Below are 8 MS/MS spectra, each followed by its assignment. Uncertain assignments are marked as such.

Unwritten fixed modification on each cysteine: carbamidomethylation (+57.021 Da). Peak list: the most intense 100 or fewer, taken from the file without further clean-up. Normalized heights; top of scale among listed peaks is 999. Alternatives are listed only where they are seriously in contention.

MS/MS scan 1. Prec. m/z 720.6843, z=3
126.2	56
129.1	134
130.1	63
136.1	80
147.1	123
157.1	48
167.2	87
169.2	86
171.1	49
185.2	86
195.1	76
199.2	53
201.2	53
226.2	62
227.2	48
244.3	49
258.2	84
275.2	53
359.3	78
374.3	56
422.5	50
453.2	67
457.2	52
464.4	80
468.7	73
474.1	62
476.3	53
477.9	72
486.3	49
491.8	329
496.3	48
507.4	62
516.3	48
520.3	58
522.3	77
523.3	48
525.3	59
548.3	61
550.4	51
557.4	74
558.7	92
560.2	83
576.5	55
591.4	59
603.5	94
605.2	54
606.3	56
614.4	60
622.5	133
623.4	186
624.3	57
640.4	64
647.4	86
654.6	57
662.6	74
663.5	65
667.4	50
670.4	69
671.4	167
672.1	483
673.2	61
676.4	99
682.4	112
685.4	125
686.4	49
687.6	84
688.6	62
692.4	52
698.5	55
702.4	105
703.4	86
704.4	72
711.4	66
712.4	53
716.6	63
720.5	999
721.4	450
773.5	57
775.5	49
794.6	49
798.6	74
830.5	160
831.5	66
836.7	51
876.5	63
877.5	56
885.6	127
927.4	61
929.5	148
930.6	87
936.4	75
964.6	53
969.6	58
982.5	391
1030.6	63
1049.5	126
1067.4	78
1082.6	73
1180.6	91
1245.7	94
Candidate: KPTEFIGGVTSTS(ph)QSWVQK (prob. 55%); or KPTEFIGGVTS(ph)TSQSWVQK (prob. 25%); or KPTEFIGGVTST(ph)SQSWVQK (prob. 15%)
The fragments leave the site open.
Organism: Homo sapiens
Observed mass: 2159.031 Da
Ions assigned (best match):
y1+	147.1
b2+	226.2
y2-NH3+	258.2
y2+	275.2
y3+	374.3
y4+	560.2
b5+	603.5
y5+	647.4
b6+	716.6
b7+	773.5
y6+	775.5
b8+	830.5
b8+ isotope	831.5
b9+	929.5
b9+ isotope	930.6
b10+	1030.6

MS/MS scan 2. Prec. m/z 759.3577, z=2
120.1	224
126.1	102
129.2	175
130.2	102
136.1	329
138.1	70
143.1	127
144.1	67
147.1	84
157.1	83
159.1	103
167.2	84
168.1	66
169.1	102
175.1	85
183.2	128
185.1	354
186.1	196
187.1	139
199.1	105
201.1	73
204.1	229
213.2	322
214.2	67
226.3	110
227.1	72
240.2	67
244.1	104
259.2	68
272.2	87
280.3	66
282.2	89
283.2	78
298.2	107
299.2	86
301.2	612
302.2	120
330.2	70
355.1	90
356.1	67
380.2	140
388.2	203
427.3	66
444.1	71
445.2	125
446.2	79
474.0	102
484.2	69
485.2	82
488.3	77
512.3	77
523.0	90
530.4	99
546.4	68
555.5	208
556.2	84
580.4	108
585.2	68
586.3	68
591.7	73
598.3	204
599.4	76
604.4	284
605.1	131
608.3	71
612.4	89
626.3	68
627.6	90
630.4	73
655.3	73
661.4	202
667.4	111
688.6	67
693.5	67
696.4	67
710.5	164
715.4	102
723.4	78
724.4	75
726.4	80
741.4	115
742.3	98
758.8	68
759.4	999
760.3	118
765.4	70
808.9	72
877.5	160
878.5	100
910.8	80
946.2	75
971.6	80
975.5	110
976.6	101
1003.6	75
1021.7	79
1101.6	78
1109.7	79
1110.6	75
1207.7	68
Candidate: VLYS(ph)PIS(ph)PLSPGK (prob. 95%)
Calculated monoisotopic mass: 1516.6980 Da
Precursor error: +1.9 ppm
Intensity explained: 30%
Organism: Homo sapiens
Observed mass: 1516.701 Da
Ions assigned:
immonium Y	136.1
y1+	147.1
a2+	185.1
y2+	204.1
b2+	213.2
y3+	301.2
y4+	388.2
b4-H3PO4+	445.2
y5-NH3+	484.2
y9++	488.3
y6+	598.3
y6+ isotope	599.4
y11-H3PO4++	604.4
b6-H3PO4+	655.3
y7-H3PO4+	667.4
prec-H3PO4++	710.5
y7+	765.4
y9-H3PO4+	877.5
y9+	975.5

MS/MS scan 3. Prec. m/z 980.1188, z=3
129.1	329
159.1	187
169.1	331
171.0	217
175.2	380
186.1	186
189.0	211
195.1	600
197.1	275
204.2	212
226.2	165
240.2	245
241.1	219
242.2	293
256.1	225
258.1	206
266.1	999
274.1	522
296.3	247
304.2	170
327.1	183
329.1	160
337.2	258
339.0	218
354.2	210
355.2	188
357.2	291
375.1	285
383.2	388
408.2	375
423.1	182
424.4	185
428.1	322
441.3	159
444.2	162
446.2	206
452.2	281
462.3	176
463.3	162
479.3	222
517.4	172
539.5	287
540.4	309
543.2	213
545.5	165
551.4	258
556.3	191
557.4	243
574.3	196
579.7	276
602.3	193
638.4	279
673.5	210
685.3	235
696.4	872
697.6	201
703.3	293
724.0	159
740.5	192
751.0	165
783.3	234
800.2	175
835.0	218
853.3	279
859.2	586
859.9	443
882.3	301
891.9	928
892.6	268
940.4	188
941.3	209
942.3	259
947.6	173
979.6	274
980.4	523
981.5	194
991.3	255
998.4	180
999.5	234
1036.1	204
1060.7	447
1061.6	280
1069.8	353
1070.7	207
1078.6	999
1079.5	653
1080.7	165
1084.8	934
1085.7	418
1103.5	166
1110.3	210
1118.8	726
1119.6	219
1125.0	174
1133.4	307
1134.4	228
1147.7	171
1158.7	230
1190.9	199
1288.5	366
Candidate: TSADAQEPASPVVSPQQS(ph)PPTSPHTWR (prob. 50%); or TSADAQEPASPVVSPQQSPPTS(ph)PHTWR (prob. 35%); or TSADAQEPASPVVSPQQSPPT(ph)SPHTWR (prob. 10%)
The fragments leave the site open.
Organism: Homo sapiens
Observed mass: 2937.335 Da
Ions assigned (best match):
immonium W	159.1
y1+	175.2
b2+	189.0
b3-H2O+	242.2
b4-H2O+	357.2
b4+	375.1
b5+	446.2
y3+	462.3
b6-H2O+	556.3
b6+	574.3
b7-H2O+	685.3
y5+	696.4
b7+	703.3
y13++ or b8+	800.2
b18-H3PO4++	882.3
b10-H2O+	940.4
y17-H3PO4++ or y16++	942.3
prec-H3PO4+++	947.6
y17++	991.3
y9+	1078.6
y9+ isotope	1079.5
y20++	1118.8
y10-H3PO4+	1147.7

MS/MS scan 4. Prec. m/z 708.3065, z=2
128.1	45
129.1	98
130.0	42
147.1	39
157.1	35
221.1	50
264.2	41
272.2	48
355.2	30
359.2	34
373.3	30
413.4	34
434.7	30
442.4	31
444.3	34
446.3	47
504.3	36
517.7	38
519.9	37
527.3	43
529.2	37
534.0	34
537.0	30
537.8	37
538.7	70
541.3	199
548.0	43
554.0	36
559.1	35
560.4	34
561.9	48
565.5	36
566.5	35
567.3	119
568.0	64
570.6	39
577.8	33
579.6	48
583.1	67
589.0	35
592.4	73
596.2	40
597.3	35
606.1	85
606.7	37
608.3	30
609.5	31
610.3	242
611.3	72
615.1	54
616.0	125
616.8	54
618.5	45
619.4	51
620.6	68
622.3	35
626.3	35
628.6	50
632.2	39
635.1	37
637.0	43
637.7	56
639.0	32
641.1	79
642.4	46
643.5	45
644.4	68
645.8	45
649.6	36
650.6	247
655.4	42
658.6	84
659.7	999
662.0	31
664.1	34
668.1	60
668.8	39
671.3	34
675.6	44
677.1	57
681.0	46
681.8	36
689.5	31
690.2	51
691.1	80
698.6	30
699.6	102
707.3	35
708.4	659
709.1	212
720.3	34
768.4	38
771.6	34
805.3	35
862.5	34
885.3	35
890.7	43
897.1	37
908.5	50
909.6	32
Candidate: SPGS(ph)VSTHHSSPR (prob. 60%); or S(ph)PGSVSTHHSSPR (prob. 30%)
The fragments leave the site open.
Organism: Homo sapiens
Observed mass: 1414.598 Da
Ions assigned (best match):
y2+	272.2
y3+	359.2
y4+	446.3
y11-H3PO4++ or a6+	567.3
y12-H3PO4++	616.0
prec-H3PO4++	659.7
prec-H2O++	699.6
y6+	720.3

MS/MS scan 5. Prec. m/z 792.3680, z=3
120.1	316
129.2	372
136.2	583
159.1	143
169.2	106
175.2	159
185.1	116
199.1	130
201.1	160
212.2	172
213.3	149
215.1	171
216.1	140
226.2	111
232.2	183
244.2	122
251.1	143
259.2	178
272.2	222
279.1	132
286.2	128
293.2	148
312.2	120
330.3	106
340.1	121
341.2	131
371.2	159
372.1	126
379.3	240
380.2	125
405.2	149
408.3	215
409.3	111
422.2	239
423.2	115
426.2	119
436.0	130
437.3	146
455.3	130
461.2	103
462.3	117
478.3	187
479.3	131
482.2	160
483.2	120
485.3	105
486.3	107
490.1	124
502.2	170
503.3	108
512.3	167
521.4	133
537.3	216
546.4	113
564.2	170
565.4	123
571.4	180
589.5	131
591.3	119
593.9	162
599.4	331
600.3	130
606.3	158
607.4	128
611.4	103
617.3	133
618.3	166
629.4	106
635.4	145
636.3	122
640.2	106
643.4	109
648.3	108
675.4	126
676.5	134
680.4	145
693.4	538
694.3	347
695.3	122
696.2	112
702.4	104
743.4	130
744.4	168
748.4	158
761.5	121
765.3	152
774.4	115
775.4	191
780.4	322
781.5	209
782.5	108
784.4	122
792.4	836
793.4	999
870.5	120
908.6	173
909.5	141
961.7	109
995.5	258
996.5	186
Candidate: LSFT(ph)SVGSITSGYSQSSQVFGR (prob. 25%); or LSFTS(ph)VGSITSGYSQSSQVFGR (prob. 25%); or LSFTSVGS(ph)ITSGYSQSSQVFGR (prob. 25%); or LS(ph)FTSVGSITSGYSQSSQVFGR (prob. 5%); or anything else (prob. 20%)
The fragments leave the site open.
Observed mass: 2374.082 Da
Ions assigned (best match):
immonium F	120.1
immonium Y	136.2
y1+	175.2
b2+	201.1
y2-NH3+	215.1
y2+	232.2
y3+	379.3
y4+	478.3
y5+	606.3
y6-H2O+	675.4
y6+	693.4
y13++	702.4
y7+	780.4
y7+ isotope	781.5
y8+	908.6
y9+	995.5
y9+ isotope	996.5

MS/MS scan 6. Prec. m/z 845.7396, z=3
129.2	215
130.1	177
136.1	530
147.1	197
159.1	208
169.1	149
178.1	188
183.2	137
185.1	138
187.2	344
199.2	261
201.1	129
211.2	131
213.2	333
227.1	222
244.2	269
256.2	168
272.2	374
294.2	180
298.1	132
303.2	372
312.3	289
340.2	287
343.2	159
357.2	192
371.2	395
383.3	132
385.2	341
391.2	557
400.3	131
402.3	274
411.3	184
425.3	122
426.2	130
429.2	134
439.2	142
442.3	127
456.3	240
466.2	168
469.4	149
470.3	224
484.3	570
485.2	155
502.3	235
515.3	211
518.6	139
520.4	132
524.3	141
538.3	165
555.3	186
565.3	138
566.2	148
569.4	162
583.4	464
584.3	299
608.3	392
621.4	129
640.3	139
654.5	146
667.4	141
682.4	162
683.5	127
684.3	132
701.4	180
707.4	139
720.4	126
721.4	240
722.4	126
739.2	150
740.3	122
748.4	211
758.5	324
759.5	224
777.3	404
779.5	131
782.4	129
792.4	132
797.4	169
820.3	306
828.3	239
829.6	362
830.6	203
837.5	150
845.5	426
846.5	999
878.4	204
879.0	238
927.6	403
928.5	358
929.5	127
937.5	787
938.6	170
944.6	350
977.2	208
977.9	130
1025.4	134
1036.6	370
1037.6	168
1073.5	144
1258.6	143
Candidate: GDVVLVVPS(ph)DSEADQDAGWLVGVK (prob. 50%); or GDVVLVVPSDS(ph)EADQDAGWLVGVK (prob. 45%)
The fragments leave the site open.
Organism: Homo sapiens
Observed mass: 2534.197 Da
Ions assigned (best match):
y1-H2O+	129.2
y1+	147.1
immonium W	159.1
a3+	244.2
b3+	272.2
y3+	303.2
a4+	343.2
b4+	371.2
y4+	402.3
b5+	484.3
b5+ isotope	485.2
y5+	515.3
a6+	555.3
b6+	583.4
a7+	654.5
b7+	682.4
y6+	701.4
y7+	758.5
b8+	779.5
y8+	829.6
y8+ isotope	830.6
y16++	879.0
y17++	927.6
y9+	944.6
y18++	977.2
y12+	1258.6

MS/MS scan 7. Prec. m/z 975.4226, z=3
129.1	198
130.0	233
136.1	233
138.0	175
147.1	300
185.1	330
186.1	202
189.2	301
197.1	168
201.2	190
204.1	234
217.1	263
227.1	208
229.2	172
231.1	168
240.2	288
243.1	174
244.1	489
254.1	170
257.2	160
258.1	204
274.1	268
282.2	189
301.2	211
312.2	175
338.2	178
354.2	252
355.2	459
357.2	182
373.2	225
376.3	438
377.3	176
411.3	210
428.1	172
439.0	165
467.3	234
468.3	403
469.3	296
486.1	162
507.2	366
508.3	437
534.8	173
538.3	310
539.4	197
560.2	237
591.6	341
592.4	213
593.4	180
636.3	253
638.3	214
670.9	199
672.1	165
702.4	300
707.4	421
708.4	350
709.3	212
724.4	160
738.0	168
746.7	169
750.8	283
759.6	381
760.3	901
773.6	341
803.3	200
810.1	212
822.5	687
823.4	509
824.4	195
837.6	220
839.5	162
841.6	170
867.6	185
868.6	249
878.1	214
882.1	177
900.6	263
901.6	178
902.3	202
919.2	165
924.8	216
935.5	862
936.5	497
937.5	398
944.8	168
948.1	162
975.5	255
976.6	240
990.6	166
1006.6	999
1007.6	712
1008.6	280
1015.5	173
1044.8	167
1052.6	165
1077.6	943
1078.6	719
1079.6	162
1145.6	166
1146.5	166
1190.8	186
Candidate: SEPSS(ph)PDHGSSTIEQDLAALDAEMTQK (prob. 45%); or SEPSSPDHGS(ph)STIEQDLAALDAEMTQK (prob. 20%); or SEPSSPDHGSST(ph)IEQDLAALDAEMTQK (prob. 10%); or SEPSSPDHGSS(ph)TIEQDLAALDAEMTQK (prob. 10%)
The fragments leave the site open.
Organism: Homo sapiens
Observed mass: 2923.246 Da
Ions assigned (best match):
y1+	147.1
a2+	189.2
b2+	217.1
y2-H2O+	257.2
a4+	373.2
y3+	376.3
b9-H3PO4++	439.0
y8++	468.3
y4+	507.2
y5+	636.3
y6+	707.4
y7+	822.5
y8+	935.5
y8+ isotope	936.5
y9+	1006.6
y9+ isotope	1007.6
y10+	1077.6
y10+ isotope	1078.6

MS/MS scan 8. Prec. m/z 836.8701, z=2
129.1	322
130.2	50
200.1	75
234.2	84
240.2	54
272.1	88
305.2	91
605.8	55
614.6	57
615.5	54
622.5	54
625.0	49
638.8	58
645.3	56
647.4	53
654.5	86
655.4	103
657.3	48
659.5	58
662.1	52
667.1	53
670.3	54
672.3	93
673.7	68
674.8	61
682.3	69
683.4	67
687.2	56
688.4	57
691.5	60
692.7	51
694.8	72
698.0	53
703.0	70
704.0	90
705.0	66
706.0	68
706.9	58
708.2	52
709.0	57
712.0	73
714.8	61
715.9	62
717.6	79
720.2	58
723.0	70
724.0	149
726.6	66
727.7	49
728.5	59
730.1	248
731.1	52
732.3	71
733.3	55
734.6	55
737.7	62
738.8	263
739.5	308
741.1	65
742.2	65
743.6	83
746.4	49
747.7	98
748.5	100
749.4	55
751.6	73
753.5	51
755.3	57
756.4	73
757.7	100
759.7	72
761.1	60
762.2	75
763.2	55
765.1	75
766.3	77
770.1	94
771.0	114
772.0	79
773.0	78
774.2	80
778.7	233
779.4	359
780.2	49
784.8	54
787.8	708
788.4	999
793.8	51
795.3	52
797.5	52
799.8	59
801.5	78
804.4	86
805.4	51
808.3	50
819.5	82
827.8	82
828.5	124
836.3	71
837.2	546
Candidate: KEEEEEEAS(ph)KVASK (prob. 95%)
Calculated monoisotopic mass: 1671.7240 Da
Precursor error: +1.0 ppm
Intensity explained: 18%
Organism: Homo sapiens
Observed mass: 1671.726 Da
Ions assigned:
y1-H2O+	129.1
y2+	234.2
y3+	305.2
b5+	645.3
y7-H3PO4+	672.3
y13-H3PO4++	724.0
a6+	746.4
b6-H2O+	756.4
b6+	774.2
prec-H3PO4++	787.8
y8-H3PO4+	801.5
prec-H2O++	827.8

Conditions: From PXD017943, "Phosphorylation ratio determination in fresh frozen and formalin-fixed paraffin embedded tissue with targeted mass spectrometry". Organism(s): Homo sapiens. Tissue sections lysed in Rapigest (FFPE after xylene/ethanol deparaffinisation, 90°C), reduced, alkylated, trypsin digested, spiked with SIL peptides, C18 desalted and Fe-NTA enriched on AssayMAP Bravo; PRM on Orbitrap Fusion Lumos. These spectra were measured on Orbitrap Fusion Lumos. Fragment tolerance: 0.5 m/z.